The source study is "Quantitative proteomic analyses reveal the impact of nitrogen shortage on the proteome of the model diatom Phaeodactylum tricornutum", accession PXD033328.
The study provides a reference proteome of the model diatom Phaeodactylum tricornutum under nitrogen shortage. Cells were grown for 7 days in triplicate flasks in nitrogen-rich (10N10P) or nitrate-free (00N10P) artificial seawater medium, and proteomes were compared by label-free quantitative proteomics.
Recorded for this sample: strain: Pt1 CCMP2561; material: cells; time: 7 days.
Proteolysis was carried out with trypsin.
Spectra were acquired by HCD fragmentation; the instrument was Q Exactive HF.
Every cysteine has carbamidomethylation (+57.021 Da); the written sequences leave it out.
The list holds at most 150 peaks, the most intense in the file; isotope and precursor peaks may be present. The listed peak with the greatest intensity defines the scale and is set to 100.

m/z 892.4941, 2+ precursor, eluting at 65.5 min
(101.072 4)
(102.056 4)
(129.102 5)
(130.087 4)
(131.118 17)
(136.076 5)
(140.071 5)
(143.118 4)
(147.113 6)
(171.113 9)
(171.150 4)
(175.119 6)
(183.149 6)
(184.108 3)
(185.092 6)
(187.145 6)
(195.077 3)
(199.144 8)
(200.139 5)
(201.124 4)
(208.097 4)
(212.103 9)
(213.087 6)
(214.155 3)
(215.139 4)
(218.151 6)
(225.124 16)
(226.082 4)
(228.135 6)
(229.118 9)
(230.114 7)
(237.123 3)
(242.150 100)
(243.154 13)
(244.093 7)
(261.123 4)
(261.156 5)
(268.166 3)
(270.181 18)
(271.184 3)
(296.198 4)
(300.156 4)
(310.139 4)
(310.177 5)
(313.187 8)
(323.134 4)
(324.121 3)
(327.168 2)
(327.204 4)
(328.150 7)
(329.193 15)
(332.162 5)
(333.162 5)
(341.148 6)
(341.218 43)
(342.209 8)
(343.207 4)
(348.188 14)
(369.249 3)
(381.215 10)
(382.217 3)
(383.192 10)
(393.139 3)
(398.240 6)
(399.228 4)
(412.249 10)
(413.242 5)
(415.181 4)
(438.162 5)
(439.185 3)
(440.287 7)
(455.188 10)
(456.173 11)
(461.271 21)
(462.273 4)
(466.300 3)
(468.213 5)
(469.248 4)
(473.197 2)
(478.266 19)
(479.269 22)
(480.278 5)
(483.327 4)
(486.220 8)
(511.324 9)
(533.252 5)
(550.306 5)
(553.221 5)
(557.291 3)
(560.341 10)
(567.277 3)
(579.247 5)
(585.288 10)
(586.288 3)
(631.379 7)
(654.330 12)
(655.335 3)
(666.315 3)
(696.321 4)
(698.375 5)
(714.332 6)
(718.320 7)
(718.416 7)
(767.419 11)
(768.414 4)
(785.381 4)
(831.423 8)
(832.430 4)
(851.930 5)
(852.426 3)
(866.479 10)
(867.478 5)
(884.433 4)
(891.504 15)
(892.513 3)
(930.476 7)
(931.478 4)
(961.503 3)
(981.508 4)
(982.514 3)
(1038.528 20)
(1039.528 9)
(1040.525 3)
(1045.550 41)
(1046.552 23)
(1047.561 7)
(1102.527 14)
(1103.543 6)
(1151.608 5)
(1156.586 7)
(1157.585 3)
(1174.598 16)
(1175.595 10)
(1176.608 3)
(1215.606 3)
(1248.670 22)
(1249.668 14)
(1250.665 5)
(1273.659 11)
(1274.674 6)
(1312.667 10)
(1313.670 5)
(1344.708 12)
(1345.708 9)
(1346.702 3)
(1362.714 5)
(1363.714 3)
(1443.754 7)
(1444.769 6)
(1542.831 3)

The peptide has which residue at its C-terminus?
Residue: lysine (K).

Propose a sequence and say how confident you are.
LQVVAVEPTESAVLSGGK, probability 0.99

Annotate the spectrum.
| m/z | ion |
|---|---|
| 101.07 | immonium Q |
| 102.06 | immonium E |
| 129.10 | y1-H2O |
| 130.09 | y1-NH3 |
| 147.11 | y1 |
| 214.16 | a2 |
| 225.12 | b2-NH3 |
| 242.15 | b2 |
| 243.15 | b2 iso1 |
| 261.16 | y3 |
| 270.18 | int. VVA |
| 271.18 | int. VVA iso1 |
| 300.16 | int. AVE |
| 310.14 | int. EPT-H2O |
| 327.20 | int. QVV |
| 328.15 | int. EPT |
| 341.22 | b3 |
| 348.19 | y4 |
| 369.25 | int. VVAV |
| 398.24 | int. QVVA |
| 415.18 | int. PTES |
| 440.29 | b4 |
| 461.27 | y5 |
| 462.27 | y5 iso1 |
| 483.33 | a5 |
| 486.22 | int. PTESA |
| 511.32 | b5 |
| 560.34 | y6 |
| 585.29 | int. PTESAV |
| 586.29 | int. PTESAV iso1 |
| 631.38 | y7 |
| 718.42 | y8 |
| 1045.55 | y11 |
| 1046.55 | y11 iso1 |
| 1047.56 | y11 iso2 |
| 1156.59 | y12-H2O |
| 1157.59 | y12-H2O iso1 |
| 1174.60 | y12 |
| 1175.60 | y12 iso1 |
| 1176.61 | y12 iso2 |
| 1273.66 | y13 |
| 1344.71 | y14 |
| 1345.71 | y14 iso1 |
| 1346.70 | y14 iso2 |
| 1542.83 | y16 |

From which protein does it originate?
Cysteine synthase (CysK, B7S487), residues 211 to 228.